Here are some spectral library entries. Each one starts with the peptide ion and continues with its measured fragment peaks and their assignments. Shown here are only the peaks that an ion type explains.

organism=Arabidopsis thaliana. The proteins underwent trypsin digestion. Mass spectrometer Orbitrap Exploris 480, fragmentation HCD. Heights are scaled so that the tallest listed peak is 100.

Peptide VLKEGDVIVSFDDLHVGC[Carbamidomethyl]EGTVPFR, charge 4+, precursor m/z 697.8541
[1258.58] 25.4 y11
[1121.52] 59.2 y10
[1022.45] 100.0 y9
[967.95] 11.6 y17^2+
[918.41] 39.3 y16^2+
[909.40] 13.1 y16-18^2+
[875.39] 19.2 y15^2+ M+1
[874.90] 15.6 y15^2+
[854.48] 47.2 b8
[741.40] 80.4 b7
[723.39] 11.9 b7-18
[676.37] 36.3 y6
[642.33] 61.2 b6
[629.79] 26.1 y11^2+
[518.30] 16.6 y4
[465.15] 13.7 int(SFDD)
[419.23] 65.8 y3
[402.21] 13.6 y3-17
[185.16] 16.9 a2
[175.12] 15.7 y1
[120.08] 46.9 Imm-F
P(correct): 0.99

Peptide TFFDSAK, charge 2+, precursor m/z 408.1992
[714.34] 14.1 y6
[567.27] 60.1 y5
[305.18] 29.2 y3
[221.13] 100.0 a2
[147.11] 36.1 y1
[130.08] 27.4 y1-17
[129.10] 58.2 y1-18
[120.08] 63.7 Imm-F
P(correct): 0.98